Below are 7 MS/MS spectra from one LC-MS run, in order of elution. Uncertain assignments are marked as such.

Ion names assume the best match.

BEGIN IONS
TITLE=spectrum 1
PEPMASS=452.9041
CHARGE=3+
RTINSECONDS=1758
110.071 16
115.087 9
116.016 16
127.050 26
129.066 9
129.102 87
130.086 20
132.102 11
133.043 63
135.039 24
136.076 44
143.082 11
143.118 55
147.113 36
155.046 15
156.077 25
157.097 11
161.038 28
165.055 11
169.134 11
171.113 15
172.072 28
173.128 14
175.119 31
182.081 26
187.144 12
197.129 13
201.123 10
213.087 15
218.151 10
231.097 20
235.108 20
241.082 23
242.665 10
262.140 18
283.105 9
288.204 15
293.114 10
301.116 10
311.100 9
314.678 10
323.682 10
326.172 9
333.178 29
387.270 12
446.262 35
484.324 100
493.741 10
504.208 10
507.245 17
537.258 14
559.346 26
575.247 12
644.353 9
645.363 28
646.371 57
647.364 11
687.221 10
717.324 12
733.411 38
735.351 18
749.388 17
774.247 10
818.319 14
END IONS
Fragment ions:
- y1, 147.113
- y2, 218.151
- y9++, 493.741
- y10++, 537.258
- b2, 171.113
- y1-H2O, 129.102
- y1-NH3, 130.086
- y2-NH3, 201.123
- a2, 143.118
- imm(H), 110.071
- imm(C(cam)), 133.043
Sequence: AVISTC(cam)DHGVVAK
How sure: 0.80

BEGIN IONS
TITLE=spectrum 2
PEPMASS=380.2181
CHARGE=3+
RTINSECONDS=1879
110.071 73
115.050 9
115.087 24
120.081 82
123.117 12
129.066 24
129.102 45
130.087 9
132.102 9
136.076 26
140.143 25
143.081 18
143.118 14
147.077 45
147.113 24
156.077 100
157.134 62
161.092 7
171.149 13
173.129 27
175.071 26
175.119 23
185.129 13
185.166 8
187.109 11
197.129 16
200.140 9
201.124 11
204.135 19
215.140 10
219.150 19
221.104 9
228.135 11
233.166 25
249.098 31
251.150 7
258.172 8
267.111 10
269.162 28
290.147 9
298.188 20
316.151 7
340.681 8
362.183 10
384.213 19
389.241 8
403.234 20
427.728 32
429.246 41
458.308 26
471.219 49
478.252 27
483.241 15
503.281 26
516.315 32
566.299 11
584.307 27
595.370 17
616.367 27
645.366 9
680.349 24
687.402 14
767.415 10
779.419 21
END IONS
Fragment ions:
- y1, 147.113
- y2, 204.135
- y4, 429.246
- y5, 566.299
- y6, 680.349
- y6++, 340.681
- y7, 779.419
- y1-H2O, 129.102
- y1-NH3, 130.087
- y2-NH3, 187.109
- a2, 233.166
- imm(H), 110.071
- imm(F), 120.081
Sequence: LFVVNHPQGK
How sure: 0.95

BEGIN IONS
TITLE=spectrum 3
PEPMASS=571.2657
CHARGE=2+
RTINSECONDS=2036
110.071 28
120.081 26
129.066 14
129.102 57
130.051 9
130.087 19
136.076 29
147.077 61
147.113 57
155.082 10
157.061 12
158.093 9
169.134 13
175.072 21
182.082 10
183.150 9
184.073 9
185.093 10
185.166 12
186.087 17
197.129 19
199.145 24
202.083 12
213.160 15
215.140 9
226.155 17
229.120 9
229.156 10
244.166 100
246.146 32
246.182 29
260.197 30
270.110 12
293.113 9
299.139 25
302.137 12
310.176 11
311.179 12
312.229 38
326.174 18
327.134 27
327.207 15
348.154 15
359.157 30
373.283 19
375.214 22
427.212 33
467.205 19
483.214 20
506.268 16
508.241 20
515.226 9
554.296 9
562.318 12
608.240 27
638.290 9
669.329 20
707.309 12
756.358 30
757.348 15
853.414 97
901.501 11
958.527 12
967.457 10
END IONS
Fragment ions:
- y1, 147.113
- y2, 246.182
- y4, 506.268
- y5, 669.329
- y6, 756.358
- y7, 853.414
- y7++, 427.212
- y8, 967.457
- b2, 175.072
- y1-H2O, 129.102
- y1-NH3, 130.087
- y2-NH3, 229.156
- b2-H2O, 157.061
- a2, 147.077
- int. PSY, 348.154
- int. PSYME, 608.240
- int. PSYMEV, 707.309
- imm(Y), 136.076
Sequence: SSNPSYMEVK
How sure: 0.99

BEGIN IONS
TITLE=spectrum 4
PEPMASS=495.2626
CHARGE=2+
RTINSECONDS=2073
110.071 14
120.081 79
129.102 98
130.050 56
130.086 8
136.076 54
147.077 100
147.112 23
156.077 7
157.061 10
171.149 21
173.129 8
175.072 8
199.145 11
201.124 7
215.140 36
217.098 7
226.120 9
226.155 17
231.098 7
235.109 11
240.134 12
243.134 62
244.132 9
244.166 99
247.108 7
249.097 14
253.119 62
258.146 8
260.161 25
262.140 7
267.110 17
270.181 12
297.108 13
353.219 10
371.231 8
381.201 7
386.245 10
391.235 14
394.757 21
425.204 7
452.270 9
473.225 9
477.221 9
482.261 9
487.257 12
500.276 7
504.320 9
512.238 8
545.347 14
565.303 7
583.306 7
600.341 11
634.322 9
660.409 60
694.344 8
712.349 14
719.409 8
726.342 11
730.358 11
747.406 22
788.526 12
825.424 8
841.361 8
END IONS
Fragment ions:
- y1, 147.077
- y2, 260.161
- b2, 258.146
- b3, 371.231
- b4, 500.276
- b6, 730.358
- y1-NH3, 130.050
- y2-NH3, 243.134
- y4-NH3, 473.225
- b2-H2O, 240.134
- b3-H2O, 353.219
- b4-H2O, 482.261
- b5-H2O, 583.306
- b6-H2O, 712.349
Sequence: EKIETELQ
How sure: 0.85
Next best: KEIETELQ, 0.10
The order of two neighbouring residues is in doubt.

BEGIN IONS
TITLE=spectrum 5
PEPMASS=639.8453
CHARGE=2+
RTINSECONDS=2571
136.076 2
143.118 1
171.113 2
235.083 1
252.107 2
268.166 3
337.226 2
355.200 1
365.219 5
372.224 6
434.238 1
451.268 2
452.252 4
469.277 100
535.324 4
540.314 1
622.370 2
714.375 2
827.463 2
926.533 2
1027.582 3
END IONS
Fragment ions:
- y6, 714.375
- y7, 827.463
- y8, 926.533
- y9, 1027.582
- b2, 252.107
- b2-NH3, 235.083
Sequence: NHTVLPEALER
How sure: 0.90

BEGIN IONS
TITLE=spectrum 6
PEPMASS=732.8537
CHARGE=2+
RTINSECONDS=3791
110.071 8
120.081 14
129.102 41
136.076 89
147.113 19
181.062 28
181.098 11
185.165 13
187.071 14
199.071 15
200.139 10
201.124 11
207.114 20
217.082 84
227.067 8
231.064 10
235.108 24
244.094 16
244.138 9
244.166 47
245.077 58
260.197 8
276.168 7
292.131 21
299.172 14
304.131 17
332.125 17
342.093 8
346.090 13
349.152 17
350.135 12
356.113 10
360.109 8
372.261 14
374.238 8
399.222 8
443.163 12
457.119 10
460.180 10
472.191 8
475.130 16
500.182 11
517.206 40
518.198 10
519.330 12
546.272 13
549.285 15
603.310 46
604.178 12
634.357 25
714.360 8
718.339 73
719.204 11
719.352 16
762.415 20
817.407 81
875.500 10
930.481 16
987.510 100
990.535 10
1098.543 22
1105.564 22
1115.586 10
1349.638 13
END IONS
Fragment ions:
- y1, 147.113
- y2, 260.197
- y3, 374.238
- y6, 603.310
- y7, 718.339
- y8, 817.407
- y9, 930.481
- y10, 987.510
- b2, 187.071
- b3, 350.135
- y1-H2O, 129.102
- y11-NH3, 1098.543
- y11-H2O++, 549.285
- b3-H2O, 332.125
- b4-H2O, 460.180
- b5-H2O, 517.206
- int. YQ, 292.131
- int. QGL, 299.172
- int. GYQ, 349.152
- imm(Y), 136.076
Sequence: EGYQGLVDGGDNIK
How sure: 0.99

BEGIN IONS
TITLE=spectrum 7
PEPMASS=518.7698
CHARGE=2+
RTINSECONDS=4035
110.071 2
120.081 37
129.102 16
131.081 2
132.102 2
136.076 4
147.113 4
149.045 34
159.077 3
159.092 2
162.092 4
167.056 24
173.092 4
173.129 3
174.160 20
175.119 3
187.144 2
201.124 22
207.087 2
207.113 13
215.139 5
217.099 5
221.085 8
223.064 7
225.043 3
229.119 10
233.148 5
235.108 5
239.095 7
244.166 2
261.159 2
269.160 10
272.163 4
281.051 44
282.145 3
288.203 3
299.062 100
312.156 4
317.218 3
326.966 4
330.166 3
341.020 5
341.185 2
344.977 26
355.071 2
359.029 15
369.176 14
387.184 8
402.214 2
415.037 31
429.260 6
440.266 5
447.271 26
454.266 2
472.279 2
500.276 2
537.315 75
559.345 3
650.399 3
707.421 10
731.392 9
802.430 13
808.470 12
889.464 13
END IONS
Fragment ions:
- y1, 147.113
- y3, 317.218
- y5, 559.345
- y7, 731.392
- y8, 802.430
- y9, 889.464
- b2, 235.108
- y1-H2O, 129.102
- b2-H2O, 217.099
- a2, 207.113
- imm(F), 120.081
Sequence: FSAGDELGLK
How sure: 0.90

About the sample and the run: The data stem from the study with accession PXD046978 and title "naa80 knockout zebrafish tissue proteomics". The sample originates from Danio rerio. Tissue lysis in NP-40 buffer, reduction/alkylation, protein aggregation capture on magnetic beads, trypsin/LysC digestion, C18 desalting; nanoLC 50 cm C18, 195 min gradient, Orbitrap Exploris 480 DDA Top15 HCD. Sample conditions: material: gut; genotype: wild type. The enzyme used for digestion was trypsin. Fragmentation: HCD; instrument: Orbitrap Exploris 480.